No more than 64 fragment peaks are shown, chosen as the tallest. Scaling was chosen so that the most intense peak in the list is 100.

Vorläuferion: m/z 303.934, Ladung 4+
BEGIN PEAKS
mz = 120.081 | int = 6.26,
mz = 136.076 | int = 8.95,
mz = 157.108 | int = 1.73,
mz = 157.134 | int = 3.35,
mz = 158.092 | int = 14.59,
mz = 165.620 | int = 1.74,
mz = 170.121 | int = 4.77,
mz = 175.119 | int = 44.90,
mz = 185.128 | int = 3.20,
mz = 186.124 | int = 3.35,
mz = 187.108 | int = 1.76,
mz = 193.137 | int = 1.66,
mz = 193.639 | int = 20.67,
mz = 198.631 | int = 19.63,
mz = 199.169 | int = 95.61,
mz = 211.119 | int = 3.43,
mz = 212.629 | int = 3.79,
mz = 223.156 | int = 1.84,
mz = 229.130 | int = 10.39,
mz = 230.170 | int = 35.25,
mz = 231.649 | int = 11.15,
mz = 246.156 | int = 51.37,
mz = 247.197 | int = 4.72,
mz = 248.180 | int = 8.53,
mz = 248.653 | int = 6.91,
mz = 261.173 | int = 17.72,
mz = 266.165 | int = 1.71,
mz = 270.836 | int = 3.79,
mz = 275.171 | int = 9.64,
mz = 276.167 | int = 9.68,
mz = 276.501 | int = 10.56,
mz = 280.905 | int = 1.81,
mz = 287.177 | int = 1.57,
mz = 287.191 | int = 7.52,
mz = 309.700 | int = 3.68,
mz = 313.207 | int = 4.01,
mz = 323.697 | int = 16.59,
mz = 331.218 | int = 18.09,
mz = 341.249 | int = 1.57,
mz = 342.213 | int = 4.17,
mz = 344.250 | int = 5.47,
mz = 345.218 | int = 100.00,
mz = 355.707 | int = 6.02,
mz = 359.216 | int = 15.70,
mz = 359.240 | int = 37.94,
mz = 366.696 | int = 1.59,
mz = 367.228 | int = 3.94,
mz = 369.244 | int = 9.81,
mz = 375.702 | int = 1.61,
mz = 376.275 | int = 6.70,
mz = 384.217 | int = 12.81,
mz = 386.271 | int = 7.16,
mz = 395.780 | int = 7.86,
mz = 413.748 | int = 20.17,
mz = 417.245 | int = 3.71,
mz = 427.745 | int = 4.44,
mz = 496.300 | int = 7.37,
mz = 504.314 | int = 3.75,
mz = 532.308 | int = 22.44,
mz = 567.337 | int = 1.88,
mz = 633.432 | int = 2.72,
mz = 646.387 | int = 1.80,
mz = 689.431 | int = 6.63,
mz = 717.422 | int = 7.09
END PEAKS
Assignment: [TMT6plex]-RYPAHLAR
Reliability: confident, 99%
Alternative assignments: none close
Chemical formula: C52[13C]4H90N17[15N]O12
Backbone bonds with an ion: 7 of 7
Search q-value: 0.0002
Protein match: dCTP pyrophosphatase 1 (DCTPP1, Q9H773)
Location: 128-135
Order not fixed by the main ion series: none
Explained peaks: 175.119 [y1]; 246.156 [y2]; 359.240 [y3]; 496.300 [y4]; 248.653 [y4 2+]; 567.337 [y5]; 386.271 [b1]; 193.639 [b1 2+]; 275.171 [b2 2+]; 646.387 [b3]; 323.697 [b3 2+]; 717.422 [b4]; 359.216 [b4 2+]; 427.745 [b5 2+]; 157.108 [y1-H2O]; 158.092 [y1-NH3]; 229.130 [y2-NH3]; 342.213 [y3-NH3]; 532.308 [b2-NH3]; 266.165 [b2-H2O 2+]; 689.431 [a4]; 136.076 [immonium Y]; 230.170 [intact tag]

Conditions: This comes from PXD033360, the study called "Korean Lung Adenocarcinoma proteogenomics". The analysed material came from Homo sapiens. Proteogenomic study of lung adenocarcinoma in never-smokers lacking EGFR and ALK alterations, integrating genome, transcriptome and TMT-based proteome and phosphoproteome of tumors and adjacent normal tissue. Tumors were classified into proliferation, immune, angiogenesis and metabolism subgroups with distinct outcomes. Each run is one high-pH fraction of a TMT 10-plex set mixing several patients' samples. Conditions of this sample: material: lung tissue; clinical group: never-smoker lung adenocarcinoma without EGFR or ALK alteration; extract: tryptic peptides, high-pH reversed-phase fraction, global proteome; fraction: 19. Cleaved with trypsin. Recorded with HCD fragmentation (instrument: Q Exactive).